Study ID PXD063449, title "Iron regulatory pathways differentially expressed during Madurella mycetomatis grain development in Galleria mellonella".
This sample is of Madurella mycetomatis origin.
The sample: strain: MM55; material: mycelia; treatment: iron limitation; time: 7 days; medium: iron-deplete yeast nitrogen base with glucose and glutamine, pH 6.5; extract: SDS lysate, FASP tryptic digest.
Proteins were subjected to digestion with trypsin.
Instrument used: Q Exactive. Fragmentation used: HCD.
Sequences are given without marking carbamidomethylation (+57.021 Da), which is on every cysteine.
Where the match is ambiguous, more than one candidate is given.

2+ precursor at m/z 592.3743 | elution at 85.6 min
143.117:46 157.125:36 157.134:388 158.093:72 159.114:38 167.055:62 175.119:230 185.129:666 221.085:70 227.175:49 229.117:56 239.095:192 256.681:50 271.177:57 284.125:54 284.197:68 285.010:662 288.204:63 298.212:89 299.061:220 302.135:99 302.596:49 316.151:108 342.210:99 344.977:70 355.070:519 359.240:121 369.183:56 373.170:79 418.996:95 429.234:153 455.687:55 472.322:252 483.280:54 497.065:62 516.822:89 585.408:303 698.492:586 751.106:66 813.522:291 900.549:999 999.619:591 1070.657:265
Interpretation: IAVSDLLLALR [0.99]
PTMs: none | Chemical formula: C54H98N14O15 | From protein: Essential for maintenance of the cell wall protein 1 (MMYC01_201710, A0A175WF52) | Specificity: one end was not made by the enzyme | Order not fixed by the main ion series: none
Fragment ions:
- 157.13: a2
- 158.09: y1-NH3
- 175.12: y1
- 185.13: b2
- 227.18: internal LL
- 229.12: internal DL
- 271.18: y2-NH3
- 284.13: internal VSD-H2O
- 284.20: b3
- 288.20: y2
- 298.21: internal LLA
- 302.14: internal VSD
- 316.15: internal SDL
- 342.21: y3-NH3
- 359.24: y3
- 373.17: internal AVSD
- 429.23: internal SDLL
- 472.32: y4
- 585.41: y5
- 698.49: y6
- 813.52: y7
- 900.55: y8
- 999.62: y9
- 1070.66: y10